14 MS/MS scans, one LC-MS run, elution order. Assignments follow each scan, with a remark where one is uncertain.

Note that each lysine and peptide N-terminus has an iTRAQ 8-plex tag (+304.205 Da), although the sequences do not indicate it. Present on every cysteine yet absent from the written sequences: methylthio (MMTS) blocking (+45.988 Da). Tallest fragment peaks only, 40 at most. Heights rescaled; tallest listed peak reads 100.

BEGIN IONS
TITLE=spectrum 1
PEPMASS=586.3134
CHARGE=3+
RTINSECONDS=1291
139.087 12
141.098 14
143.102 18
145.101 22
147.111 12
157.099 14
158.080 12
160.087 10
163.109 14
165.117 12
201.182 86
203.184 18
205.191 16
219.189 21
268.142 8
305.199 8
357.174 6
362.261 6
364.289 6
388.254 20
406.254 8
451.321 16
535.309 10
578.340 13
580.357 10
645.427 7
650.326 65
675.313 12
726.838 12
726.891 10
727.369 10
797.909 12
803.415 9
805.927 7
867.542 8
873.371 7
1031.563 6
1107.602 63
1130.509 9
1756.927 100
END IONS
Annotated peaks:
451.321	y1
580.357	y2
1107.602	y6
406.254	b1
535.309	b2
650.326	b3
1756.927	p
Sequence: TEDQRNEEK
Certainty: 99%
Other contenders: none
PTMs: only the fixed ones | Precursor error: -1.6 ppm | From protein: Guanine nucleotide-binding protein G(s) subunit alpha isoforms short (GNAS, P63092)

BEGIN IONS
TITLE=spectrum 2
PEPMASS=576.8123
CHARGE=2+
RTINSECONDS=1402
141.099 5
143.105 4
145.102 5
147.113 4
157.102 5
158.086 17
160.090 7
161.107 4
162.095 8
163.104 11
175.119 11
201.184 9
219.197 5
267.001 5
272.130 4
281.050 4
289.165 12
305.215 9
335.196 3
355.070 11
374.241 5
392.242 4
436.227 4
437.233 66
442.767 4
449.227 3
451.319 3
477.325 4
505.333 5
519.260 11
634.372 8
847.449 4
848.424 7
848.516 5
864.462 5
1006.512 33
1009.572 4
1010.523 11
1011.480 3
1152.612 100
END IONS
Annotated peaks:
175.119	y1
289.165	y2
519.260	y4
392.242	b1
505.333	b2
634.372	b3
864.462	b5
477.325	a2
1152.612	p
305.215	cleaved tag
Sequence: SLETENR
Certainty: 90%
Other contenders: none
PTMs: only the fixed ones | Precursor error: +1.0 ppm | From protein: Keratin, type I cytoskeletal 18 (KRT18, P05783)

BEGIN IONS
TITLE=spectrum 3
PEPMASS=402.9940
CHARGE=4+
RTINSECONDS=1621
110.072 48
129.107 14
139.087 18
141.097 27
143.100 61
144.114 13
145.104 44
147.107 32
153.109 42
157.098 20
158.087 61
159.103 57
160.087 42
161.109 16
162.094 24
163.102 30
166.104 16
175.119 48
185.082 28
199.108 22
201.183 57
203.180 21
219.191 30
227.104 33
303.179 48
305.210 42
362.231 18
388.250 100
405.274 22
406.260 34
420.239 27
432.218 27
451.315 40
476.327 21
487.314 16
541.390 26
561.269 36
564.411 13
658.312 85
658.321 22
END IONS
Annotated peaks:
175.119	y1
303.179	y2
432.218	y3
561.269	y4
658.312	y5
406.260	b1
476.327	b3^2
Sequence: TLKPEEQR
Certainty: 99%
Other contenders: none
PTMs: only the fixed ones | Precursor error: +0.8 ppm | From protein: Plectin (PLEC, Q15149)

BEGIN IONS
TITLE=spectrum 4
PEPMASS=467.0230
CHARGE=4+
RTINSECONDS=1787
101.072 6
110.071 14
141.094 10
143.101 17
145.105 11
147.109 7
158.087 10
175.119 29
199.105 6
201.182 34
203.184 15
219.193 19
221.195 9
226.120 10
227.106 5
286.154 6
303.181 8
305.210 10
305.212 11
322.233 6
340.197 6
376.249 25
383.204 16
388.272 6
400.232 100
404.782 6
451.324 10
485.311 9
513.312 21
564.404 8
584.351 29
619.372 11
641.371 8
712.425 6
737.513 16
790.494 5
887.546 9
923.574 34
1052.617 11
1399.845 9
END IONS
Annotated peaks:
175.119	y1
513.312	y5
641.371	y6
101.072	imm Q
305.212	cleaved tag
Sequence: SGKSGAQQGLAPR
Certainty: 80%
Other contenders: PHSIRVETGLPAQR [5%]

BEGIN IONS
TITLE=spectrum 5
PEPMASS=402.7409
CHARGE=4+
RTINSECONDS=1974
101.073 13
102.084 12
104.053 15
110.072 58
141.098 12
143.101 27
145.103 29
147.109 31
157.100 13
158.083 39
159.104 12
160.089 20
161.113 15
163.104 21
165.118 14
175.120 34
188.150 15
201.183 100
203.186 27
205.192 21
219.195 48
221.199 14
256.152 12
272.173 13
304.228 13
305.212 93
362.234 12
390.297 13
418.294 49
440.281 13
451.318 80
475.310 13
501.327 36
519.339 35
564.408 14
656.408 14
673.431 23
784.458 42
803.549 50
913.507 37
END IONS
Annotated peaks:
451.318	y1
564.408	y2
418.294	b1
519.339	b2
656.408	b3
784.458	b4
913.507	b5
501.327	b2-H2O
390.297	a1
104.053	imm M
110.072	imm H
305.212	cleaved tag
Sequence: ITHQEMIK
Certainty: 99%
Other contenders: none
PTMs: only the fixed ones | Precursor error: +1.2 ppm | From protein: Methylthioribulose-1-phosphate dehydratase (APIP, Q96GX9)

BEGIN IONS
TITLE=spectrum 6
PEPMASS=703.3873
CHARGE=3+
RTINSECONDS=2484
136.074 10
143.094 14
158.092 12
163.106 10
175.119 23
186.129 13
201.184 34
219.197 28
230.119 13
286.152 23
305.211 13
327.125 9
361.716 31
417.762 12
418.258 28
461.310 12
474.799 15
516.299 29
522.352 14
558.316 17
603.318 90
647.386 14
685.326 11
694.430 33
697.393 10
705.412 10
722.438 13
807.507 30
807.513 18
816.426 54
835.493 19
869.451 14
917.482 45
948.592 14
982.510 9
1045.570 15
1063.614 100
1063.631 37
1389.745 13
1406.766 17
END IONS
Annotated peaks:
175.119	y1
516.299	y5
603.318	y6
816.426	y8
917.482	y9
461.310	b1
722.438	b3
361.716	b3^2
835.493	b4
418.258	b4^2
948.592	b5
474.799	b5^2
1063.614	b6
1406.766	b9
158.092	y1-NH3
286.152	y2-NH3
705.412	b3-NH3
1389.745	b9-NH3
694.430	a3
807.513	a4
697.393	p-H2O^3
305.211	cleaved tag
Sequence: RNFILDQTNVSAAAQR
Certainty: 99%
Other contenders: none
PTMs: only the fixed ones | Precursor error: -1.9 ppm | From protein: Heterogeneous nuclear ribonucleoprotein U (HNRNPU, Q00839)

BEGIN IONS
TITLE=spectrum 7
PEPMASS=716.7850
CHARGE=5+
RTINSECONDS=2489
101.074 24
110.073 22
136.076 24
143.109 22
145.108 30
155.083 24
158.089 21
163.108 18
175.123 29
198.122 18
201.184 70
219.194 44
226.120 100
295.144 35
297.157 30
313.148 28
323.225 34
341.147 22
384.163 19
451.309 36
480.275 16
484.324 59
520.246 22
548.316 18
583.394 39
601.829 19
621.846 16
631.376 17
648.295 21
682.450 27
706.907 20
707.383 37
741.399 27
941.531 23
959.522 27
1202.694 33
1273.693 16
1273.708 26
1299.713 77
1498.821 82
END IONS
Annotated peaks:
484.324	y4
583.394	y5
682.450	y6
601.829	y11^2
1273.708	y12
1498.821	y14
480.275	b7^2
621.846	b10^2
1299.713	b11
706.907	b12^2
158.089	y1-NH3
941.531	b7-H2O
548.316	b9-H2O^2
741.399	b13-H2O^2
226.120	internal APG
297.157	internal QAP
341.147	internal PGEG
110.073	imm H
Sequence: RVASGPSPGEGISPQSAQAPQAPGDNHVVPVLR
Certainty: 90%
Other contenders: none
PTMs: only the fixed ones | Precursor error: +0.7 ppm | From protein: Major vault protein (MVP, Q14764)

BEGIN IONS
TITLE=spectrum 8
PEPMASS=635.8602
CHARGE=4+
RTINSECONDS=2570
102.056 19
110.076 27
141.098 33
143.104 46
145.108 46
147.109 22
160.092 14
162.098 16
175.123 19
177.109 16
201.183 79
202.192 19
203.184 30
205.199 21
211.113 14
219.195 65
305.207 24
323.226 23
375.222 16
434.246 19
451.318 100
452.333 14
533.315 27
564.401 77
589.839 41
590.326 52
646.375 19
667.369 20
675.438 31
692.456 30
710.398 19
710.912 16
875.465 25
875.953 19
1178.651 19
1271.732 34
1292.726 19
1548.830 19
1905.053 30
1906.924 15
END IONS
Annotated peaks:
451.318	y1
564.401	y2
692.456	y3
1178.651	b7
589.839	b7^2
646.375	b8^2
710.398	b9^2
1548.830	b10
875.465	b12^2
675.438	y3-NH3
102.056	imm E
Sequence: LRPQTYDLQESNVQLK
Certainty: 99%
Other contenders: none
PTMs: only the fixed ones | Precursor error: -4.0 ppm | From protein: Septin-8 (SEPTIN8, Q92599)

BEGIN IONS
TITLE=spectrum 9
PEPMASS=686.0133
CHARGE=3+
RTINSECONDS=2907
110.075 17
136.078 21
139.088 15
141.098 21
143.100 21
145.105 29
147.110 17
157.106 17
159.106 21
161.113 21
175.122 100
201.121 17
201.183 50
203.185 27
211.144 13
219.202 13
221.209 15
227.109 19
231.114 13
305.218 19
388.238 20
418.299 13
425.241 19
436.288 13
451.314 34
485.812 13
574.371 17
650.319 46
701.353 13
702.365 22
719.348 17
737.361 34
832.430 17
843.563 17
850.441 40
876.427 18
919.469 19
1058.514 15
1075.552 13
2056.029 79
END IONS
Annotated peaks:
175.122	y1
425.241	y6^2
1075.552	y8
650.319	b3
737.361	b4
850.441	b5
1058.514	y8-NH3
719.348	b4-H2O
832.430	b5-H2O
2056.029	p
Sequence: TEDSLMPEEEFLRR
Certainty: 90%
Other contenders: none
PTMs: only the fixed ones | Precursor error: -3.3 ppm | From protein: Splicing factor 3A subunit 1 (SF3A1, Q15459)

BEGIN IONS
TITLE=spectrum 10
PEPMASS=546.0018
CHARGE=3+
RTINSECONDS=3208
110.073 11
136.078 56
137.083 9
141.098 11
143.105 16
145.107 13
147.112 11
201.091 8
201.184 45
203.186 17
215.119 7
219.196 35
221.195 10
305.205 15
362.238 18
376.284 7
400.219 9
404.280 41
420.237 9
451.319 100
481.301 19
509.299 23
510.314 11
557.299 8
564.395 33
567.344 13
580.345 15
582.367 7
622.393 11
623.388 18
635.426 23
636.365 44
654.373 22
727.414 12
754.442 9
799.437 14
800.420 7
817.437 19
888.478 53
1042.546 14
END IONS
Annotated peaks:
451.319	y1
564.395	y2
404.280	b1
567.344	b2
654.373	b3
817.437	b4
888.478	b5
636.365	b3-H2O
799.437	b4-H2O
376.284	a1
136.078	imm Y
137.083	imm Y+i
Sequence: VYSYALALK
Certainty: 99%
Other contenders: none
PTMs: only the fixed ones | Precursor error: -1.3 ppm | From protein: ADP-sugar pyrophosphatase (NUDT5, Q9UKK9)

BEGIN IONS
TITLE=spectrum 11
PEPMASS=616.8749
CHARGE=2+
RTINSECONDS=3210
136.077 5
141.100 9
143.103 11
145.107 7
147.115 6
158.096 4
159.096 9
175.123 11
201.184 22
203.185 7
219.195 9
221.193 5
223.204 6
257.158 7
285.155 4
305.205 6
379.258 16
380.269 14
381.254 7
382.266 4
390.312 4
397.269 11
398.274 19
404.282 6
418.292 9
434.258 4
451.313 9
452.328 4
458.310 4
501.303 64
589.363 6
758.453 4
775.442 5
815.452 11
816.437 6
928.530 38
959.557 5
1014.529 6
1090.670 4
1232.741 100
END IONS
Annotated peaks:
458.310	y4
815.452	y7
418.292	b1
589.363	b3
775.442	b4
959.557	b6
257.158	y2-NH3
1232.741	p
Sequence: LGNWLAVR
Certainty: 90%
Other contenders: none
PTMs: only the fixed ones | Precursor error: +0.7 ppm | From protein: Tight junction protein 2 (TJP2, Q9UDY2)

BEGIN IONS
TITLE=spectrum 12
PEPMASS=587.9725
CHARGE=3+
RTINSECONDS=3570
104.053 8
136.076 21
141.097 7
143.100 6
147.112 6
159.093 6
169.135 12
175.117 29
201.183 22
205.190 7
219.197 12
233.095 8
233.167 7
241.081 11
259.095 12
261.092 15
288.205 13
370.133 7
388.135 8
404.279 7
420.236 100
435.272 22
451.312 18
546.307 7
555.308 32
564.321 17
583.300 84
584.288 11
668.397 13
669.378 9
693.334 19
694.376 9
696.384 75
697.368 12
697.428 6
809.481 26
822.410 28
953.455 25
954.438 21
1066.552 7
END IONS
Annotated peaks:
175.117	y1
288.205	y2
435.272	y3
564.321	y4
822.410	y6
953.455	y7
420.236	b1
583.300	b2
696.384	b3
809.481	b4
546.307	y4-H2O
555.308	a2
668.397	a3
233.095	internal ME-CO
241.081	internal EE-H2O
259.095	internal EE
261.092	internal ME
388.135	internal EEE
104.053	imm M
136.076	imm Y
Sequence: DYLLMEEEFIR
Certainty: 99%
Other contenders: none
PTMs: only the fixed ones | Precursor error: -0.3 ppm | From protein: 26S proteasome regulatory subunit 4 (PSMC1, P62191)

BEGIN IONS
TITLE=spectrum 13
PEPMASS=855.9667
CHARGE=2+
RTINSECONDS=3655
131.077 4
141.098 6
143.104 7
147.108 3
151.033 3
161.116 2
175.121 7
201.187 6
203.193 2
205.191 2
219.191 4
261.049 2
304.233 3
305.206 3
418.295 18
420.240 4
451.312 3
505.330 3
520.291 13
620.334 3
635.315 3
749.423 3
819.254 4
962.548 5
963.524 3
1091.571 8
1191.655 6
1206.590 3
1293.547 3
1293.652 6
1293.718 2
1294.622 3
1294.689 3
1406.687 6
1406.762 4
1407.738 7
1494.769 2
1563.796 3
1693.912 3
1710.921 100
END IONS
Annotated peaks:
175.121	y1
520.291	y4
635.315	y5
962.548	y8
1091.571	y9
1206.590	y10
1293.652	y11
418.295	b1
505.330	b2
963.524	b6
1191.655	b8
1710.921	p
Sequence: LSDETLIDIMTR
Certainty: 99%
Other contenders: none
PTMs: only the fixed ones | Precursor error: +0.7 ppm | From protein: Hexokinase-1 (HK1, P19367)

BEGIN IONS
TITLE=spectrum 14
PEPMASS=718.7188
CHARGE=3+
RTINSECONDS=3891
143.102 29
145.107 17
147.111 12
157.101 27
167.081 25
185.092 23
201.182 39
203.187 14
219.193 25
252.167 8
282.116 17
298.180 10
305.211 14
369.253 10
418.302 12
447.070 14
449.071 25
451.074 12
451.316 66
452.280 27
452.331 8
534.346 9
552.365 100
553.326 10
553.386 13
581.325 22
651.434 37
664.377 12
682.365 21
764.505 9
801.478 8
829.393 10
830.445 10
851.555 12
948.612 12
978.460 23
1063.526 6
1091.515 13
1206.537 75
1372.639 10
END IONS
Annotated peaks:
451.316	y1
552.365	y2
651.434	y3
764.505	y4
851.555	y5
948.612	y6
452.280	b1
581.325	b2
682.365	b3
1091.515	b6
1206.537	b7
534.346	y2-H2O
1372.639	b9-H2O
553.326	a2
1063.526	a6
167.081	internal PS-H2O
185.092	internal PS
305.211	cleaved tag
Sequence: FETFCLDPSLVTK
Certainty: 99%
Other contenders: none
PTMs: only the fixed ones | Precursor error: -0.8 ppm | From protein: Signal recognition particle subunit SRP68 (SRP68, Q9UHB9)

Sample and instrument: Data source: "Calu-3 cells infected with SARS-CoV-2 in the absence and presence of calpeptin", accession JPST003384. Derived from Homo sapiens. Cell lysate proteins digested and fractionated (apparently cation exchange, CEX fractions); 85 min LC gradient on a TripleTOF 5600. Protease for the digest: trypsin. The peptides were measured on TripleTOF 5600.